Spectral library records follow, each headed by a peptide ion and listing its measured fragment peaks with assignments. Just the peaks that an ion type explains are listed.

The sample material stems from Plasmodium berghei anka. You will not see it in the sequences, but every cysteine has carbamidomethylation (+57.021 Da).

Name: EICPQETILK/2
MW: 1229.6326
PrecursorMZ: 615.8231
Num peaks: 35
129.102 30 y1-H2O
130.086 33 y1-NH3
133.043 484 imm C(cam)
147.113 85 y1
215.139 385 a2
225.123 72 b2-H2O
226.118 53 PQ internal
242.186 11 y2-H2O
243.134 62 b2
258.091 11 CP internal
260.197 69 y2
355.161 77 PQE internal
373.281 31 y3
375.170 12 a3
385.154 143 b3-H2O
386.151 29 CPQ internal
403.165 51 b3
406.231 20 y7-NH3 2+
414.745 235 y7 2+
456.209 61 PQET internal
474.329 88 y4
485.755 69 y8-H2O 2+
494.760 235 y8 2+
515.192 20 CPQE internal
569.293 58 PQETI internal
585.363 16 y5-H2O
603.372 89 y5
682.377 45 PQETIL internal
714.404 35 y6-NH3
731.430 81 y6
810.473 28 y7-H2O
828.483 999 y7
970.504 19 y8-H2O
971.491 32 y8-NH3
988.514 296 y8
Posterior probability: 99%